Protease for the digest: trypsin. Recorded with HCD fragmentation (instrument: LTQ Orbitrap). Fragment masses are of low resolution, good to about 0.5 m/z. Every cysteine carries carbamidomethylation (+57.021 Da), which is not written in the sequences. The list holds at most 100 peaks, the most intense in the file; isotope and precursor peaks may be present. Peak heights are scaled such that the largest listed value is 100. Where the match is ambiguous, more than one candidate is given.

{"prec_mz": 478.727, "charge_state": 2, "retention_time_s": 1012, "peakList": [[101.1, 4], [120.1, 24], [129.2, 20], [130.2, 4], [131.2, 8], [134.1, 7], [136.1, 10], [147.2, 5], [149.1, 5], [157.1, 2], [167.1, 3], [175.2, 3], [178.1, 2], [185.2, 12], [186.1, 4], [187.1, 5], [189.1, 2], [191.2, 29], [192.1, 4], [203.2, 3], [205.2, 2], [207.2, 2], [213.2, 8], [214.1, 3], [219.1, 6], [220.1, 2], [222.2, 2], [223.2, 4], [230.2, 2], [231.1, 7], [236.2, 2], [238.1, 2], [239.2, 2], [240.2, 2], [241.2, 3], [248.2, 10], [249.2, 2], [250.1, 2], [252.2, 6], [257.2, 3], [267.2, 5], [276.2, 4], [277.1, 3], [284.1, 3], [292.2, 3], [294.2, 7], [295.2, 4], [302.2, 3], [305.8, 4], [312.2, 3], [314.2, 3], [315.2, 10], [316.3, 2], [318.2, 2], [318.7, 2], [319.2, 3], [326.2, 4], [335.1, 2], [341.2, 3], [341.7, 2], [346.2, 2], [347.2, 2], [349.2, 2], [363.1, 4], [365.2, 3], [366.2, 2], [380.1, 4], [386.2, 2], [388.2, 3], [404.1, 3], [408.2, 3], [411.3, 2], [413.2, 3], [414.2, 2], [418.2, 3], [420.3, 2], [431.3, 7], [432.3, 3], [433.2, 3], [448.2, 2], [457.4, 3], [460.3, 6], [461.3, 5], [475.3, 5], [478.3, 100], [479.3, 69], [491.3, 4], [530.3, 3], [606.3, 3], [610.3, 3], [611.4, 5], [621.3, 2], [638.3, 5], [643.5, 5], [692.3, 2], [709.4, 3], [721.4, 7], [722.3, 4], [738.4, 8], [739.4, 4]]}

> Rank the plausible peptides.
AFKQYAND (confidence 0.99)

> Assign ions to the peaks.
{"120.1": "immonium F", "134.1": "y1", "136.1": "immonium Y", "191.2": "a2", "219.1": "b2", "230.2": "y2-H2O", "231.1": "y2-NH3", "248.2": "y2", "302.2": "y3-NH3", "347.2": "b3", "475.3": "b4", "610.3": "y5", "621.3": "b5-NH3", "638.3": "b5", "692.3": "b6-NH3", "709.4": "b6", "721.4": "y6-NH3", "722.3": "y6-NH3 M+1", "738.4": "y6", "739.4": "y6 M+1"}

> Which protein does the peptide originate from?
Immunoglobulin G-binding protein G (spg, P06654, Streptococcus sp.), residues 325 to 332.

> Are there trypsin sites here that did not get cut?
n = 1; after K3.

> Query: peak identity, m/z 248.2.
m/z 248.2 corresponds to y2, i.e. the last 2 residues (ND), charge 1+.

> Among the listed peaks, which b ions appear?
b2, b3, b4, b5 and b6.